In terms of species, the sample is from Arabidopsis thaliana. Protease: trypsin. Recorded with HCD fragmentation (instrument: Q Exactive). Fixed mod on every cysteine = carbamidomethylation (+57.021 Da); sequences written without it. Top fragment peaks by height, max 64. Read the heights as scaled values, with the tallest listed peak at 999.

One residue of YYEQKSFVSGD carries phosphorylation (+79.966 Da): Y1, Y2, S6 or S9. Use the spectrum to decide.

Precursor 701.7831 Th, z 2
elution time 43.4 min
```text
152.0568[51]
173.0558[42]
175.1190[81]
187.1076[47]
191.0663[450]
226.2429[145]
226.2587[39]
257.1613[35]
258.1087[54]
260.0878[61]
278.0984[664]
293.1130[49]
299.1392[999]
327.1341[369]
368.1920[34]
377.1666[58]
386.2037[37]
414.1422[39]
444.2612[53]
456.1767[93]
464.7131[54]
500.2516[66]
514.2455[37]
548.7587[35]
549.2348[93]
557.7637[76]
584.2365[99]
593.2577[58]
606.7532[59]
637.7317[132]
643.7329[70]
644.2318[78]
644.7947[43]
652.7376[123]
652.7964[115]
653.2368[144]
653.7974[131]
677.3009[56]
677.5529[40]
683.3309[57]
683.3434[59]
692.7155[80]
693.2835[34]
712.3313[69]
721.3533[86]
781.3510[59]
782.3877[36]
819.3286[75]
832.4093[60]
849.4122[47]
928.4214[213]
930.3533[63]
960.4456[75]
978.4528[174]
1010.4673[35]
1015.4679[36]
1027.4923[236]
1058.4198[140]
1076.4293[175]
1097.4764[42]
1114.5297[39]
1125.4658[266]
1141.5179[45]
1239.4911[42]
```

The modified residue is S6: YYEQKS[Phospho]FVSGD. Ion(s) y3 at 278.0984, y4 at 377.1666 and b8 at 1125.4658: match for S6, no match for S9. The evidence from b2 at 327.1341, b4 at 584.2365 and y9 at 1076.4293 fits S6 and not Y2. Placement on S6 fits b2 at 327.1341, b4 at 584.2365 and y9 at 1076.4293; placement on Y1 does not.

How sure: 99%
What each peak is: [(173.0558, "y2-H2O"), (187.1076, "int(VS)"), (191.0663, "y2"), (257.1613, "int(QK)"), (258.1087, "int(EQ)"), (260.0878, "y3-H2O"), (278.0984, "y3"), (293.1130, "int(YE)"), (299.1392, "a2"), (327.1341, "b2"), (368.1920, "int(EQK-H2O)"), (377.1666, "y4"), (386.2037, "int(EQK)"), (414.1422, "int(S[Phospho]FV)"), (456.1767, "b3"), (464.7131, "b7-H3PO4++"), (514.2455, "b8-H3PO4++"), (557.7637, "b9-H3PO4++"), (584.2365, "b4"), (593.2577, "y6-H3PO4"), (606.7532, "b9++"), (652.7964, "prec-H3PO4++"), (712.3313, "b5"), (721.3533, "y7-H3PO4"), (781.3510, "b6-H3PO4"), (819.3286, "y7"), (849.4122, "y8-H3PO4"), (928.4214, "b7-H3PO4"), (930.3533, "y8-NH3"), (978.4528, "y9-H3PO4"), (1027.4923, "b8-H3PO4"), (1058.4198, "y9-H2O"), (1076.4293, "y9"), (1097.4764, "a8"), (1114.5297, "b9-H3PO4"), (1125.4658, "b8"), (1141.5179, "y10-H3PO4"), (1239.4911, "y10")]